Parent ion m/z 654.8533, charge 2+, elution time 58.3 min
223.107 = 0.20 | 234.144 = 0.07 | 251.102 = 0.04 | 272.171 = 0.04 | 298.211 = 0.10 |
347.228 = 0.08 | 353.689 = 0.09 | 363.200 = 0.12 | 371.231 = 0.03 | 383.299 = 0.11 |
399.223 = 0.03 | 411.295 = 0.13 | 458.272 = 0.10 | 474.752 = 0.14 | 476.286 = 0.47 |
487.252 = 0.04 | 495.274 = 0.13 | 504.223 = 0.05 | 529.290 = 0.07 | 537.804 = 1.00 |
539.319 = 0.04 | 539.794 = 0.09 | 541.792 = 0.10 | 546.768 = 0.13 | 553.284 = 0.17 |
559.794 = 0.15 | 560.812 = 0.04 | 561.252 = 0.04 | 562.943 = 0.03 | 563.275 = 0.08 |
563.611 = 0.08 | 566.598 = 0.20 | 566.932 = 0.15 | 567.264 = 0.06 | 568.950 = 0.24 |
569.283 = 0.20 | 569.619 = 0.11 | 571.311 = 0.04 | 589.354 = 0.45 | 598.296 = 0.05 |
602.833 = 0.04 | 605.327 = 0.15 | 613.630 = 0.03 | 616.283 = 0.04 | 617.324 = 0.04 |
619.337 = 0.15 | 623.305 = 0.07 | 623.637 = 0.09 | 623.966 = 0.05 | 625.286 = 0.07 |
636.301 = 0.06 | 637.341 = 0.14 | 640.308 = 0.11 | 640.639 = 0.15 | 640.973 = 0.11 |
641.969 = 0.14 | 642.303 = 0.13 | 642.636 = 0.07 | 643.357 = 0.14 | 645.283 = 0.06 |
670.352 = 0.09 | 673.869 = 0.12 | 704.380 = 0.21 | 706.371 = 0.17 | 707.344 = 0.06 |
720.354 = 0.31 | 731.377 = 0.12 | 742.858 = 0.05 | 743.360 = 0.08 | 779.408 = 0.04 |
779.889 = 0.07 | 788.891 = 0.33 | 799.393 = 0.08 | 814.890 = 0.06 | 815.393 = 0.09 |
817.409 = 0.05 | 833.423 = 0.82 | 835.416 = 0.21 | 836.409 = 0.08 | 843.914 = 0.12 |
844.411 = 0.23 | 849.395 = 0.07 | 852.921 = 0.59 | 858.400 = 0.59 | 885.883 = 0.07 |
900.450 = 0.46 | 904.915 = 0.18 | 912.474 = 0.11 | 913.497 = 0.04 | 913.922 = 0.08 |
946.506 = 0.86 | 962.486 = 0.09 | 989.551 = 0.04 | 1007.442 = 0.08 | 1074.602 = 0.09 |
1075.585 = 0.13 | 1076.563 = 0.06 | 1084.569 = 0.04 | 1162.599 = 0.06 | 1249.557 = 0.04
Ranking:
#1 AYKIQ[Deamidated]DLEISK: firm, 99%
Modifications: deamidation on Q5; Precursor mass error: -4.0 ppm; Bond coverage: 9 of 10; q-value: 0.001; Order not fixed by the main ion series: L7-E8
Ions assigned:
234.144,y2
347.228,y3
363.200,b3
371.231,internal KIQ[Deamidated]
458.272,b4-H2O
476.286,b4
537.804,y9++
589.354,y5
605.327,b5
619.337,y10++
704.380,y6
720.354,b6
833.423,y7
946.506,y8
962.486,b8
1074.602,y9
1162.599,b10

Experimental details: The digest was prepared with trypsin. The measurements used LTQ Orbitrap Velos as the mass spectrometer and CID for fragmentation.